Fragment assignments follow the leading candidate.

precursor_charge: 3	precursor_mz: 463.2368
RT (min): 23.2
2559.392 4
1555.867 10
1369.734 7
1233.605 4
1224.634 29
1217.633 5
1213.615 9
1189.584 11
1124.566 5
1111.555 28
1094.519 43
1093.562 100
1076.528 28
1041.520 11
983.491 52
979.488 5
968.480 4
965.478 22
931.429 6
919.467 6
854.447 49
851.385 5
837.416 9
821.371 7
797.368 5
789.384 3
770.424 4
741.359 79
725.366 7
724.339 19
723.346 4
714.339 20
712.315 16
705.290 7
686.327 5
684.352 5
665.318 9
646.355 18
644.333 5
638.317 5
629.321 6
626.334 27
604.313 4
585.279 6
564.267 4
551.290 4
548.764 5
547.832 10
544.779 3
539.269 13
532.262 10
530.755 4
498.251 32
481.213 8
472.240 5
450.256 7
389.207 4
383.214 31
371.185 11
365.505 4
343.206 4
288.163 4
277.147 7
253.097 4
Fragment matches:
383.21 → y3+ +HAR
626.33 → y5+ +KD
741.36 → y6+ +D
371.19 → y6++
854.45 → y7+ +L
983.49 → y8+ +E
1111.56 → y9+ +Q
1224.63 → y10+ +L
481.21 → y4-NH3+
723.35 → y6-H2O+
724.34 → y6-NH3+
837.42 → y7-NH3+
965.48 → y8-H2O+
1094.52 → y9-NH3+
604.31 → y10-NH3++
629.32 → b5-H2O+
472.24 → LDKD internal
Putative peptide: YLQELDKDHAR (0.99)
PTMs: none
Bond coverage: 7 of 10
Precursor neutral mass: 1386.689 Da
Residues whose order the peaks leave open: K7-D8, H9-R11

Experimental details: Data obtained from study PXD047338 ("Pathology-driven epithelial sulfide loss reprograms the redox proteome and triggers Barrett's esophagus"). The sample originates from Homo sapiens. Experimental condition: material: esophageal biopsy. The digest was prepared with trypsin. These spectra were measured on timsTOF Pro 2.